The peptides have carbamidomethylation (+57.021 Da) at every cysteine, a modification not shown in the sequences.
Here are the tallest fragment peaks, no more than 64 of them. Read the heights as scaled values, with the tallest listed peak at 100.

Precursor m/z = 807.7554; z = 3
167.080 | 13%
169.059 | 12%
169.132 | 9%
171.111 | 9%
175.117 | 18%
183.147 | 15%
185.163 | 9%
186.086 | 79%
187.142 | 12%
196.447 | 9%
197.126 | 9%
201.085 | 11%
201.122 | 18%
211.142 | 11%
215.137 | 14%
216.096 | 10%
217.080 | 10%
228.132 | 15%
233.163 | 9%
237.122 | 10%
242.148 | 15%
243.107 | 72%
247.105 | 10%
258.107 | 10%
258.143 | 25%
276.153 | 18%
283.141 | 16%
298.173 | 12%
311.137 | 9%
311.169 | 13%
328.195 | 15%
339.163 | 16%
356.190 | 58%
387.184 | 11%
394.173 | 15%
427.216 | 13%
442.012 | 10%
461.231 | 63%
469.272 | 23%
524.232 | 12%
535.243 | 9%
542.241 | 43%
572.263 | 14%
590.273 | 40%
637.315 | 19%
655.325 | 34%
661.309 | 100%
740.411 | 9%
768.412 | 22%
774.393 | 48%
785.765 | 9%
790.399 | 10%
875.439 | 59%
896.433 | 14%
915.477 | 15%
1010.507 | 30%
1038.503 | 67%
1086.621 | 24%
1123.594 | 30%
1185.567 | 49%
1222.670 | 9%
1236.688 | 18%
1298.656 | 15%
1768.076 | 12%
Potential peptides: {"NAGILPSLEDLLFYTIAEGQEK": "99%"}
Elemental formula: C110H173N25O36; Precursor mass error: -1.3 ppm; Intensity explained: 76%; From protein: glutaminase (glsb, A0A671V1R3); Position in protein: 104-125; Organism: Sparus aurata; Stretches of unproven order: N1-A2, P6-D10, G19-Q20, E21-K22
Assigned peaks:
| m/z | ion |
|---|---|
| 661.309 | y6 |
| 186.086 | b2 |
| 243.107 | b3 |
| 1038.503 | y9 |
| 461.231 | y4 |
| 875.439 | y8 |
| 356.190 | b4 |
| 1185.567 | y10 |
| 774.393 | y7 |
| 542.241 | internal-PSLED |
| 590.273 | y5 |
| 655.325 | internal-PSLEDL |
| 1010.507 | b10 |
| 1123.594 | b11 |
| 258.143 | y2-H2O |
| 469.272 | b5 |
| 201.122 | internal-SL |
| 276.153 | y2 |
| 283.141 | internal-FY-CO |
| 339.163 | b4-NH3 |
| 1298.656 | y11 |
| 328.195 | a4 |
| 242.148 | internal-AGI |
| 183.147 | internal-LP-CO |
| 572.263 | y5-H2O |
| 215.137 | internal-TI |
| 427.216 | internal-PSLE |
| 169.059 | b2-NH3 |
| 187.142 | internal-TI-CO |
| 298.173 | internal-LPS |
| 387.184 | y3-NH3 |
| 201.085 | internal-AE |
| 211.142 | internal-LP |
| 258.107 | internal-QE |
| 197.126 | internal-TI-H2O |
| 311.137 | internal-FY |
| 171.111 | internal-GI |

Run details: The sample under study is from Sparus aurata. Conditions of this sample: material: skin mucus; treatment: hypoxia. The proteins underwent trypsin digestion. Note that the instrument was Q Exactive.